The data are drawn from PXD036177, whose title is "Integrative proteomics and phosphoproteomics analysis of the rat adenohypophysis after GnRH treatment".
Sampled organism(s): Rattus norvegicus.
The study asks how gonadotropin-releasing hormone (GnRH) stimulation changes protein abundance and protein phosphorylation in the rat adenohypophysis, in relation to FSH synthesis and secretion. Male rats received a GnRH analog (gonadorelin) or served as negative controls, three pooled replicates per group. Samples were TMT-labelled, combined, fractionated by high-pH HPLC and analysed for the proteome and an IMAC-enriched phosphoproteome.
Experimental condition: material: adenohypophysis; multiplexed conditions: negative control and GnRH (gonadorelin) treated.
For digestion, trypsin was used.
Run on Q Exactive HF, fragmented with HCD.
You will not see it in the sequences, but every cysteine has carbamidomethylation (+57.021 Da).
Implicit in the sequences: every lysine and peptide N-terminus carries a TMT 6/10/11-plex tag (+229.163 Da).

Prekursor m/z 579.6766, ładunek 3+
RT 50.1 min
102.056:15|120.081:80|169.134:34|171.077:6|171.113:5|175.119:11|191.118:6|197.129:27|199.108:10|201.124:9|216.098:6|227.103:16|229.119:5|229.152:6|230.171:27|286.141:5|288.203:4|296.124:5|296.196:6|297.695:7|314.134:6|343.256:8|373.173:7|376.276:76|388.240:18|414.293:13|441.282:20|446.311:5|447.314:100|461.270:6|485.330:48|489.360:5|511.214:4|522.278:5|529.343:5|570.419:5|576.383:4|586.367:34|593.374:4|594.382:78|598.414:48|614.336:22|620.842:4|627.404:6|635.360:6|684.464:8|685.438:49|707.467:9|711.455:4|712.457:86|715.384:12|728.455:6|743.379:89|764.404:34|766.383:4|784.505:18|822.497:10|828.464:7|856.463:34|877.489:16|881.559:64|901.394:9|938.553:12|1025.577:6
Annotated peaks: 102.056 [imm(E)]; 175.119 [y1]; 230.171 [cleaved tag]; 288.203 [y2]; 296.124 [int. SPE-18]; 296.196 [int. PVV]; 314.134 [int. SPE]; 388.240 [b2]; 441.282 [y8(2+)]; 529.343 [y4]; 586.367 [y5]; 614.336 [b4]; 685.438 [y6]; 715.384 [a5]; 743.379 [b5]; 784.505 [y7]; 828.464 [a6]; 856.463 [b6]; 881.559 [y8]
Match: ASPEELPVVGQLLR [99%]
Modifications: only the fixed ones
Calculated monoisotopic mass: 1736.0035 Da
Precursor error: +2.6 ppm
Bonds covered: 10 of 13
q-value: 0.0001
Protein match: Testis expressed gene 10 (Predicted) (Tex10, A6KJF4)
Species: Rattus norvegicus
Precursor neutral mass: 1736.008 Da
Probably co-isolated: LAALNPESNTSGLDIFAK, charge 4, m/z 580.58; its peaks: 376.276 [y1]; 414.293 [b2]; 447.314 [y2]; 485.330 [b3]; 594.382 [y3]; 598.414 [b4]; 707.467 [y4]; 712.457 [b5]; 822.497 [y5]; 938.553 [b7]